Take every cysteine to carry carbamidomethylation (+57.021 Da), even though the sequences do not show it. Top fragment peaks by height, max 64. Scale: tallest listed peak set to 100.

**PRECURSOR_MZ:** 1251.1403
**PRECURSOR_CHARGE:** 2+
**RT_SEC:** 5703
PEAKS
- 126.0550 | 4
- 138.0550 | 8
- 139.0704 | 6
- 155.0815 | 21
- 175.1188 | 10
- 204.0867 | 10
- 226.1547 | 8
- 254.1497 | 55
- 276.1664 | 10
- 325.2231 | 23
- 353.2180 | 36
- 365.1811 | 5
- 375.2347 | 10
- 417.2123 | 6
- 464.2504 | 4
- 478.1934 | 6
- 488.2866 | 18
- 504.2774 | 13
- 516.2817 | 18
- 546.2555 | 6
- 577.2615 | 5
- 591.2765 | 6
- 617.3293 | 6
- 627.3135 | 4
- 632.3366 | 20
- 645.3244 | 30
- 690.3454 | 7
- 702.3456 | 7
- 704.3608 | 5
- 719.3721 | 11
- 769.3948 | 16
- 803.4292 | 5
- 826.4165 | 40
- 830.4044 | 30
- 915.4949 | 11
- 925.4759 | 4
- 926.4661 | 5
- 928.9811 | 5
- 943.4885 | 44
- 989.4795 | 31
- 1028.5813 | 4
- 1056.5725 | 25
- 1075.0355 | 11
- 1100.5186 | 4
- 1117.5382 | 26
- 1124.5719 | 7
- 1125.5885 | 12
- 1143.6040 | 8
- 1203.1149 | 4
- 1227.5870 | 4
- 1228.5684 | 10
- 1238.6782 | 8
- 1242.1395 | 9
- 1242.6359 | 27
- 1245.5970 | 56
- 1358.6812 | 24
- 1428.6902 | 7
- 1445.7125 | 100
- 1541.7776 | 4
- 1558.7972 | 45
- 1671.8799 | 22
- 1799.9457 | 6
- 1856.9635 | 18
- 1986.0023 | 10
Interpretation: PGVVYEGQLISIQQYGHQEVTR
How sure: firm, 99%
Modifications: none
Elemental formula: C111H173N31O35
Calculated monoisotopic mass: 2500.2710 Da
Protein match: Fibronectin (FN1, P02751)
Position in protein: 673-694
Protein's organism: Homo sapiens
Annotation:
mz,ion
1445.7125,y12
1245.5970,y10
254.1497,b3
1558.7972,y13
943.4885,b9
826.4165,y7
353.2180,b4
989.4795,y8
645.3244,b6
830.4044,b8
1242.6359,precursor-NH3++
1117.5382,y9
1056.5725,b10
1358.6812,y11
325.2231,a4
1671.8799,y14
155.0815,b2
632.3366,y5
1856.9635,y16
516.2817,b5
488.2866,a5
769.3948,y6
504.2774,y4
1125.5885,b11-H2O
915.4949,a9
1075.0355,y18++
1228.5684,y10-NH3
175.1188,y1
375.2347,y3
1986.0023,y17
276.1664,y2
1242.1395,precursor-H2O++
226.1547,a3
1238.6782,b12-H2O
1143.6040,b11
702.3456,b7
1428.6902,y12-NH3
1124.5719,y19++
617.3293,a6
478.1934,int YEGQ
1799.9457,y15
926.4661,b9-NH3
928.9811,y16++
1227.5870,y10-H2O
627.3135,b6-H2O
1100.5186,y9-NH3
925.4759,b9-H2O
1541.7776,y13-NH3
1028.5813,a10

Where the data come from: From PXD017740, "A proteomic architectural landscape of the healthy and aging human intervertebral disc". Sample species: Homo sapiens. Sample conditions: material: intervertebral disc; extract: 4M guanidine hydrochloride extract, tryptic peptides; fraction: high pH reversed-phase fraction 2. The sample was digested using trypsin. Fragment spectra were generated by HCD and measured on Orbitrap Fusion Lumos.